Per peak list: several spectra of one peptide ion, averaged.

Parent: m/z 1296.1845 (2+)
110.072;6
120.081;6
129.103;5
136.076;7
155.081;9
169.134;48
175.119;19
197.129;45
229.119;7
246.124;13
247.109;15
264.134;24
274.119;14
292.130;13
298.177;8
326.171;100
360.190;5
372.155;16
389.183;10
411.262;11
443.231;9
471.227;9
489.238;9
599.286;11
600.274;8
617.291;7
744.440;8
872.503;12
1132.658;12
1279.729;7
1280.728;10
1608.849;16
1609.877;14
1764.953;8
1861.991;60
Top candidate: QYPVEIPGVSNQFFLQTALNAVR
How sure: confident
Modifications: none; Elemental formula: C119H183N31O34; Theoretical neutral mass: 2590.3544 Da; Intensity explained: 88%
What each peak is:
110.072;6 (?)
120.081;6 (immonium F)
129.103;5 (?)
136.076;7 (immonium Y)
155.081;9 (int. PG)
169.134;48 (int. PV-CO)
175.119;19 (y1)
197.129;45 (int. PV)
229.119;7 (int. VE)
246.124;13 (?)
247.109;15 (?)
264.134;24 (a2)
274.119;14 (b2-H2O)
292.130;13 (b2)
298.177;8 (?)
326.171;100 (int. PVE)
360.190;5 (int. YPV)
372.155;16 (b3-NH3)
389.183;10 (b3)
411.262;11 (?)
443.231;9 (?)
471.227;9 (b4-NH3)
489.238;9 (int. YPVE)
599.286;11 (b5-H2O)
600.274;8 (b5-NH3)
617.291;7 (b5)
744.440;8 (y7)
872.503;12 (y8)
1132.658;12 (y10)
1279.729;7 (y11)
1280.728;10 (y11 M+1)
1608.849;16 (y14)
1609.877;14 (y14 M+1)
1764.953;8 (y16)
1861.991;60 (y17)

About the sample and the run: The sample was sourced from Escherichia coli. Note that fragmentation was by HCD.